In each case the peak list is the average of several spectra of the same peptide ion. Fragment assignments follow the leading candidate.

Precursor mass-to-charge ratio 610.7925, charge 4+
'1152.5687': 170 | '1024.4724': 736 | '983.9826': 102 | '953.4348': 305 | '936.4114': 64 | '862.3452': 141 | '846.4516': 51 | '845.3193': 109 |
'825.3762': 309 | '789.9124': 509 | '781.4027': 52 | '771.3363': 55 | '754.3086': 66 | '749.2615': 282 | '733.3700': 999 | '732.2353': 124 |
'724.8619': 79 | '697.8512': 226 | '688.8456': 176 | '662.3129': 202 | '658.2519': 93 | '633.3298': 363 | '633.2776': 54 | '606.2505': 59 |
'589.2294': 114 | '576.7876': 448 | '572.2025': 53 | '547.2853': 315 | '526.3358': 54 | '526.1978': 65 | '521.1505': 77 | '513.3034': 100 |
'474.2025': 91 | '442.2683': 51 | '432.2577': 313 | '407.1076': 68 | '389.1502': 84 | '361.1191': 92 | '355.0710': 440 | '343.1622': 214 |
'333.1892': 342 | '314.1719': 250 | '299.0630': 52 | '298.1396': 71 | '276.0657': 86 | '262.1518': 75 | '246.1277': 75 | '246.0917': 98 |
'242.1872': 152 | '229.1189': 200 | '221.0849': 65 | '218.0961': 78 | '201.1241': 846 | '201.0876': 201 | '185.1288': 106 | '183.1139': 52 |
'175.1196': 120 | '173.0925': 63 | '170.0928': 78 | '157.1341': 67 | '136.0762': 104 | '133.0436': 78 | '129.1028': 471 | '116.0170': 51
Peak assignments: 175.1196 [y1] | 262.1518 [y2] | 333.1892 [y3] | 432.2577 [y4] | 547.2853 [y5] | 662.3129 [y6] | 825.3762 [y7] | 953.4348 [y8] | 1024.4724 [y9] | 1152.5687 [y10] | 576.7876 [y10^2] | 633.3298 [y11^2] | 697.8512 [y12^2] | 733.3700 [y13^2] | 789.9124 [y14^2] | 846.4516 [y15^2] | 983.9826 [y17^2] | 229.1189 [b2] | 343.1622 [b3] | 474.2025 [b4] | 589.2294 [b5] | 749.2615 [b6] | 862.3452 [b7] | 936.4114 [y8-NH3] | 688.8456 [y12-H2O^2] | 724.8619 [y13-NH3^2] | 781.4027 [y14-NH3^2] | 572.2025 [b5-NH3] | 732.2353 [b6-NH3] | 845.3193 [b7-NH3] | 201.1241 [a2] | 157.1341 [int(IA-CO)] | 173.0925 [int(AE-CO)] | 185.1288 [int(IA)] | 201.0876 [int(AE)] | 218.0961 [int(NM-CO)] | 242.1872 [int(IK)] | 246.0917 [int(NM)] | 276.0657 [int(DC(cam))] | 314.1719 [int(IAE)] | 361.1191 [int(NMD)] | 389.1502 [int(DC(cam)I)] | 407.1076 [int(MDC(cam))] | 442.2683 [int(AEIK)] | 521.1505 [int(NMDC(cam))] | 133.0436 [immonium C(cam)] | 136.0762 [immonium Y]
Sequences that fit:
1. DLNMDC(cam)IIAEIKAQYDDVASR - 0.99
Mods: carbamidomethylation on C6
Theoretical neutral mass: 2439.1410 Da

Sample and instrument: Sample organism: Homo sapiens. Fragment ions were generated by HCD.